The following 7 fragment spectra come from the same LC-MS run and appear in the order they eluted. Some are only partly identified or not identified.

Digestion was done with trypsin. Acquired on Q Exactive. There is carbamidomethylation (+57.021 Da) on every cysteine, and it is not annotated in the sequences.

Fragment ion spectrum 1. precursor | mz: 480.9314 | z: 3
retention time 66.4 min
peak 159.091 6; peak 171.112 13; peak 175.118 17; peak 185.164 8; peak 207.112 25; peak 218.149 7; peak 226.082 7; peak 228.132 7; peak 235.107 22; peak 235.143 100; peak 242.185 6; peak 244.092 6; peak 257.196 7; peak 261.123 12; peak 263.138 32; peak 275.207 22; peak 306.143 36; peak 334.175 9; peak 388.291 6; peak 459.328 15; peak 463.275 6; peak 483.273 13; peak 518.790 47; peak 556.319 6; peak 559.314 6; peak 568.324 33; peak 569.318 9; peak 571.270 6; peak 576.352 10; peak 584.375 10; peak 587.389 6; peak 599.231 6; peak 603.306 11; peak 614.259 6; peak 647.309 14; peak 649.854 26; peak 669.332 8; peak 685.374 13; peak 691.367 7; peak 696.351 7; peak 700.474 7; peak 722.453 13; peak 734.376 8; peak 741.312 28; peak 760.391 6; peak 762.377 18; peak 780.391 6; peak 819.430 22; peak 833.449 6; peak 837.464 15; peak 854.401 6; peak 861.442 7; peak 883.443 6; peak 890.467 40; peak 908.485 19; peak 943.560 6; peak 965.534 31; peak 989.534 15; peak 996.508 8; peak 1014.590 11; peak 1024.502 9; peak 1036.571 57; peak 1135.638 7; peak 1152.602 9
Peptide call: AAYVAGADLQALKK and a sodium ion in place of a proton (+21.982 Da), position not fixed by the fragments
Confidence: good
Peak assignments:
y2 275.21
y3 388.29
y4 459.33
y5 587.39
y6 700.47
y9 965.53
y9^2 483.27
y10 1036.57
y10^2 518.79
y11 1135.64
y11^2 568.32
y12^2 649.85
y13^2 685.37
b3 306.14
b8 741.31
b9 854.40
y2-18 257.20
y11-18^2 559.31
internal VAG 228.13
internal AYV 334.18

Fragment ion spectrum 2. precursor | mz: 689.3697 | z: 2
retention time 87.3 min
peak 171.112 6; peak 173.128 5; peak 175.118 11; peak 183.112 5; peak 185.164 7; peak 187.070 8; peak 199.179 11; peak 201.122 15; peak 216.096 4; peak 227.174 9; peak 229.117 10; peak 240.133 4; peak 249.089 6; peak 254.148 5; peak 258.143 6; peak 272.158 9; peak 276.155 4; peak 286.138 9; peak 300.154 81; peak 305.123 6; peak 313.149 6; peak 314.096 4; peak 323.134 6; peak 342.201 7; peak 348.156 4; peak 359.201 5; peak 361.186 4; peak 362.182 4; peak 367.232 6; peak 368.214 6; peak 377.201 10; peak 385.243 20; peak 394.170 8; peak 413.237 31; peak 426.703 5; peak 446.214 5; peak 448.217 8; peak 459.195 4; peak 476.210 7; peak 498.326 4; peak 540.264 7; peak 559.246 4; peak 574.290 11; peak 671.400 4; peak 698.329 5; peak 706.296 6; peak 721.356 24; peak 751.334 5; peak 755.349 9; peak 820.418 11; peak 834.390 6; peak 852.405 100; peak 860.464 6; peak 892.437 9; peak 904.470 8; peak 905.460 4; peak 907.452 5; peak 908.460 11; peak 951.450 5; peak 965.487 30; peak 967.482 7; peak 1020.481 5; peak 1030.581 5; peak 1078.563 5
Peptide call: no peptide assigned

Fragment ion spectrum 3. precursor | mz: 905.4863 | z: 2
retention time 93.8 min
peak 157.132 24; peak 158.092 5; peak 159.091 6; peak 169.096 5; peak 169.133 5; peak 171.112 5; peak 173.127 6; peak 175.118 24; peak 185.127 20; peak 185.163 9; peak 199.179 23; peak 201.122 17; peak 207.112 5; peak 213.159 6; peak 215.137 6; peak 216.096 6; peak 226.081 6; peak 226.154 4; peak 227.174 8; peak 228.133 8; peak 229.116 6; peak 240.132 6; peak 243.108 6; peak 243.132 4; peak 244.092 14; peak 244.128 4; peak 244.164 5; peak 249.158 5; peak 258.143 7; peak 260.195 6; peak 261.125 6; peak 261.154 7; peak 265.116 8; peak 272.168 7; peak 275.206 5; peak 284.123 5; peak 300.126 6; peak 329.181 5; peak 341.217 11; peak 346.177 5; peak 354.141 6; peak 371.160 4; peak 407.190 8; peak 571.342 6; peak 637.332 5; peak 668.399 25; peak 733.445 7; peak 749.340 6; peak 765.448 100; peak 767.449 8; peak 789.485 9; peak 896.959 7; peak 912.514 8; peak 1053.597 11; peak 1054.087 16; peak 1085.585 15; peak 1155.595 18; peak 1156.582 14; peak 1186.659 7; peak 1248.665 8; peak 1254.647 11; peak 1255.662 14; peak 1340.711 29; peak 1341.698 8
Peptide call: AIANGQVENFPPPDVLK selected as M+1
Confidence: fair
Lower-ranked matches: AIAN[+0.9840]GQVENFPPPDVLK (speculative)
The 1 Da shift has two readings: isotope or deamidation.
Peak assignments, assuming the first:
y2 260.20
y5 571.34
y6 668.40
y7 765.45
y8 912.51
y10 1155.60
b2 185.13
b7-17 637.33
a2 157.13
internal ANG 243.11
internal NGQ 300.13
internal PPPD 407.19

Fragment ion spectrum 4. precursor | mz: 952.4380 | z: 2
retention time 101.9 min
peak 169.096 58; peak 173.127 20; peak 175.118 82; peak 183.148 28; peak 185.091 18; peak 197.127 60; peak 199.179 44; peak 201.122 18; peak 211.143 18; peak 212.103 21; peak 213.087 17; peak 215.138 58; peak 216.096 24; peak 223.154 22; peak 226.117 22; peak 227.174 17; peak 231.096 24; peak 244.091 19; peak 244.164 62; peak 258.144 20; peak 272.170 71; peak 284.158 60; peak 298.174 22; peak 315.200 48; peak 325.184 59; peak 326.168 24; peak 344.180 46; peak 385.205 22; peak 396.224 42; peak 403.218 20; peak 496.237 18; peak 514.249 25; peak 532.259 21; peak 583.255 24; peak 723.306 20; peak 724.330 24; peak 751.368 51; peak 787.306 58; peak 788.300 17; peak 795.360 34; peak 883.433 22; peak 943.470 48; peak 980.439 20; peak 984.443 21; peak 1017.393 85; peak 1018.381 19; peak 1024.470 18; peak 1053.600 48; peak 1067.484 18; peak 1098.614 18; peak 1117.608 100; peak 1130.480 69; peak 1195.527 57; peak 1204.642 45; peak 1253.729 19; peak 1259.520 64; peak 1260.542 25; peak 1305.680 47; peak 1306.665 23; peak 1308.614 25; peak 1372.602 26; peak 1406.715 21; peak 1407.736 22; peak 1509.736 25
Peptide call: STITELEITEGM[+15.9949]CFEK
Confidence: good
Share of listed intensity explained: 30%
Peak assignments:
y4 583.26
y6 787.31
y8 1017.39
y9 1130.48
y10 1259.52
y11 1372.60
b4 403.22
b5 532.26
y2-18 258.14
y6-64 723.31
y10-64 1195.53
y11-64 1308.61
b3-18 284.16
b4-18 385.21
b5-18 514.25
internal ITE-18 326.17
internal ITE 344.18

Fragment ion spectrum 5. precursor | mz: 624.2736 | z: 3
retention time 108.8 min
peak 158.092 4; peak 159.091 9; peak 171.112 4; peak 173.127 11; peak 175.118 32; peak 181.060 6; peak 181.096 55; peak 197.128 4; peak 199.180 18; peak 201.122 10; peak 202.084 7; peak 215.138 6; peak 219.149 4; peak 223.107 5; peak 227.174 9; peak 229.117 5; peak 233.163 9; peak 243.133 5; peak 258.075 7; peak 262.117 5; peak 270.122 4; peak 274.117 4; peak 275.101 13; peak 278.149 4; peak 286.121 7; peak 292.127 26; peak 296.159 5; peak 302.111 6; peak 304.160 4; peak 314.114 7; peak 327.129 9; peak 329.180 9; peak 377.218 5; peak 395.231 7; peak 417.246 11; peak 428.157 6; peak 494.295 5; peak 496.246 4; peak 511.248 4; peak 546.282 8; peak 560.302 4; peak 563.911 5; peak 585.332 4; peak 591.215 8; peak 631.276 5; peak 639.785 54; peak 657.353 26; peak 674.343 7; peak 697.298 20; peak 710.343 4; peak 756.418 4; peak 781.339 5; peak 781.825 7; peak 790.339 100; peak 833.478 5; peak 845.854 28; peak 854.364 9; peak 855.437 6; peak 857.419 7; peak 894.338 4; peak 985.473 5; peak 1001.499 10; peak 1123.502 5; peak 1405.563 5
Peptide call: YQWDSGYFQQEIER with a sodium ion in place of a proton (+21.982 Da); the site is not settled
Confidence: good
Peak assignments:
y1 175.12
y2 304.16
y3 417.25
y4 546.28
y5 674.34
y11^2 697.30
y12^2 790.34
y13^2 854.36
b2 292.13
y1-17 158.09
y12-18^2 781.34
y12-17^2 781.83
y13-17^2 845.85
b2-18 274.12
b2-17 275.10
internal EI-28 215.14
internal EI 243.13
imm. W 159.09

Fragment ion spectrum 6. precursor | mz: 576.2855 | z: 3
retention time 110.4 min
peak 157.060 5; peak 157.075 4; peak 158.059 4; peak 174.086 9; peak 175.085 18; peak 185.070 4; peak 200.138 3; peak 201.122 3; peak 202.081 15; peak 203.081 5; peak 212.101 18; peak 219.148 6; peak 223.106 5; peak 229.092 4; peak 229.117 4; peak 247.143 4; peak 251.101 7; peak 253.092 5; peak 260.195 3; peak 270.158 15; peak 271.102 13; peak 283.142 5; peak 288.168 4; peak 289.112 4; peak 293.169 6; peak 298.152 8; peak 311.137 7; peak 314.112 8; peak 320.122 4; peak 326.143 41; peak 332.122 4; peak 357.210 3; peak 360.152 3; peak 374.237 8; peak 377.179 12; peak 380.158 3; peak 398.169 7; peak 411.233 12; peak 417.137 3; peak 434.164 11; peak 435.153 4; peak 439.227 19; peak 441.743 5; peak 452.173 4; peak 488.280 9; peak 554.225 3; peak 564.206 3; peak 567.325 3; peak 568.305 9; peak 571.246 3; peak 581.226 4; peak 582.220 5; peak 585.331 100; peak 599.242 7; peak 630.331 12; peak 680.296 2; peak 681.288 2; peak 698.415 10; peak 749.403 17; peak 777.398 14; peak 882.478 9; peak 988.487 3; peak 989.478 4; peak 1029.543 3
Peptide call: NSSYFVEW[+15.9949]IPNNIK
Confidence: fair
Peak assignments:
y2 260.20
y3 374.24
y4 488.28
y5 585.33
y5^2 293.17
y6 698.42
b2 202.08
b3 289.11
b4 452.17
b5 599.24
y3-17 357.21
y5-17 568.31
b3-18 271.10
b4-18 434.16
b4-17 435.15
b5-18 581.23
b5-17 582.22
b6-18 680.30
b6-17 681.29
a2 174.09
a5 571.25
internal VE-28 201.12
internal PN 212.10
internal FV-28 219.15
internal SY-28 223.11
internal NN 229.09
internal VE 229.12
internal FV 247.14
internal SY 251.10
internal YF-28 283.14
internal YF 311.14
internal EW[+15.9949]-18 314.11
internal PNN 326.14
internal EW[+15.9949] 332.12
internal SYF-18 380.16
internal SYF 398.17
internal IPNN 439.23

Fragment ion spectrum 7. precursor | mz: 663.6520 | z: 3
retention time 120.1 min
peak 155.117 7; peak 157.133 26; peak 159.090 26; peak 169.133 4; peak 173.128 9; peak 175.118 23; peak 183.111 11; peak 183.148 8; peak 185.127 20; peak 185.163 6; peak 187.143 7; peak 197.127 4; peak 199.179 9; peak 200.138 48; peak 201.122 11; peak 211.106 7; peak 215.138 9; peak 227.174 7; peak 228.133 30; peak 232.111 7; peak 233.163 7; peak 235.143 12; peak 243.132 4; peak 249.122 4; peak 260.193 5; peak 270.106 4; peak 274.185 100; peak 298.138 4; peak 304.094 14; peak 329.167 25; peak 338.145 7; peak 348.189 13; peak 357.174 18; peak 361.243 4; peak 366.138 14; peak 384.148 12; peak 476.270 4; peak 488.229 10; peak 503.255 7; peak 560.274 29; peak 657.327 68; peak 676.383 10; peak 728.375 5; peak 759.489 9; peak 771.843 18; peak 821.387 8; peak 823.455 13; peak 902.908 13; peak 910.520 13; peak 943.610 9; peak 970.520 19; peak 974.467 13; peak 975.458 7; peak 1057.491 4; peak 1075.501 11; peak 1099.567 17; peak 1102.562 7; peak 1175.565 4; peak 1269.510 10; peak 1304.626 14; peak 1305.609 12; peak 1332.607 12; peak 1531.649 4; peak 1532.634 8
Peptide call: AIYVGGLYDTWAPGGGDVR with a sodium ion in place of a proton (+21.982 Da) (unlocalised)
Confidence: tentative
Lower-ranked matches: ALYVGGLYDTWAPGGGDVR with a sodium ion in place of a proton (+21.982 Da); the site is not settled (tentative)
Mass alone cannot separate the I and L versions.
Peak assignments, assuming the first:
y1 175.12
y2 274.19
y5 503.26
y6 560.27
y7 657.33
y7^2 329.17
y15^2 771.84
y16^2 821.39
y17^2 902.91
b2 185.13
b3 348.19
b10 1075.50
b12 1332.61
b10-18 1057.49
a2 157.13
a12 1304.63
internal GGL 228.13
internal PGGGD 384.15
imm. W 159.09